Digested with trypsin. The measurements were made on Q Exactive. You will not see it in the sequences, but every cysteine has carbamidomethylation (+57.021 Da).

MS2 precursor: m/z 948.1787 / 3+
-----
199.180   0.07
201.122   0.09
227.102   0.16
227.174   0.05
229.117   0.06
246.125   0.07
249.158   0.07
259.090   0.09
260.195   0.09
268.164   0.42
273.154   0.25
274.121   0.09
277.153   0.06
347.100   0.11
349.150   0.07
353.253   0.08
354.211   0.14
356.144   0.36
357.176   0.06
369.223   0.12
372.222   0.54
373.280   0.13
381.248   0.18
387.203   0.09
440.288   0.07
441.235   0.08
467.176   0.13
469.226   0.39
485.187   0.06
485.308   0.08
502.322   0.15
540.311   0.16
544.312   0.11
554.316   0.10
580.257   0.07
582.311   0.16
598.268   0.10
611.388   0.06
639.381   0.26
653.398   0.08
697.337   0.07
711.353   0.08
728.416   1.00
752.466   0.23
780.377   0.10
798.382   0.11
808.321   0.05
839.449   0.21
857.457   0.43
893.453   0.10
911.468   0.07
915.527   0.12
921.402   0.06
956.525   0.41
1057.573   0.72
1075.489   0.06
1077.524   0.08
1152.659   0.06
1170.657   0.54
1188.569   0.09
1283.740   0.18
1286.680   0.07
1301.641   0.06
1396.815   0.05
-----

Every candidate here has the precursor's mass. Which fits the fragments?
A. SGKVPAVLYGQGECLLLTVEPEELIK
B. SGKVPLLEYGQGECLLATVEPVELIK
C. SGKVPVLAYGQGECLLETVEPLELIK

A, sequence SGKVPAVLYGQGECLLLTVEPEELIK. b and y ions with a match: 16 for A, 5 for B and 11 for C.

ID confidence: 0.99
Peak identities:
199.180,internal LL-CO
201.122,internal TV
227.102,internal EP
227.174,internal LL
229.117,internal VE
246.125,internal CL-CO
249.158,internal LY-CO
259.090,internal EE
260.195,y2
268.164,internal VPA
273.154,b3
274.121,internal CL
277.153,internal LY
347.100,internal GEC
349.150,internal YGQ
354.211,b4-H2O
356.144,internal EPE
372.222,b4
373.280,y3
381.248,internal PAVL
387.203,internal CLL
469.226,internal PEEL
485.187,internal EPEE
502.322,y4
540.311,b6
544.312,internal PAVLY
582.311,internal PEELI
611.388,a7
639.381,b7
728.416,y6
752.466,b8
839.449,y7-H2O
857.457,y7
915.527,b9
956.525,y8
1057.573,y9
1170.657,y10
1283.740,y11
1396.815,y12